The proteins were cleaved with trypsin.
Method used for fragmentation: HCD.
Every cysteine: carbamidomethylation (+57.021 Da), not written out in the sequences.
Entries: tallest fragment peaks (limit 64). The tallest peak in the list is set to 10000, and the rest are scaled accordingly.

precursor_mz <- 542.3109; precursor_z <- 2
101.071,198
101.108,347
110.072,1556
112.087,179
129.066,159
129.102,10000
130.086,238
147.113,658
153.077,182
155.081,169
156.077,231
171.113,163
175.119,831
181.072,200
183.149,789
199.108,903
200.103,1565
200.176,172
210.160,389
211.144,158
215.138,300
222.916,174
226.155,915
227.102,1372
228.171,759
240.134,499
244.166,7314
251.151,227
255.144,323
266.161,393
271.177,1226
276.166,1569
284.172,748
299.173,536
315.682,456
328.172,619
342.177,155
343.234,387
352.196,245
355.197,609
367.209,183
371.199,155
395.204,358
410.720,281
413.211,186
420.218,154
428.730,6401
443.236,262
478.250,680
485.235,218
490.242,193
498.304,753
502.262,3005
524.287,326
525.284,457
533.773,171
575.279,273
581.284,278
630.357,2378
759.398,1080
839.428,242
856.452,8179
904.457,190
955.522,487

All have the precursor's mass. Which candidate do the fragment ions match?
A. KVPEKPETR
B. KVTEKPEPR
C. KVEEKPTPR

Which one? A, KVPEKPETR. How many b and y ions does each candidate match? 10 for A, 5 for B and 5 for C.

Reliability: almost certain
Peak labels: 101.108 (a1); 112.087 (immonium R-NH3); 175.119 (y1); 199.108 (int PE-CO); 200.176 (a2); 210.160 (b2-H2O); 211.144 (b2-NH3); 226.155 (int KP); 227.102 (int PE); 228.171 (b2); 276.166 (y2); 315.682 (y5^2); 355.197 (int PEK); 371.199 (y6-H2O^2); 420.218 (y7-NH3^2); 428.730 (y7^2); 485.235 (y4-NH3); 502.262 (y4); 630.357 (y5); 759.398 (y6); 839.428 (y7-NH3); 856.452 (y7); 955.522 (y8)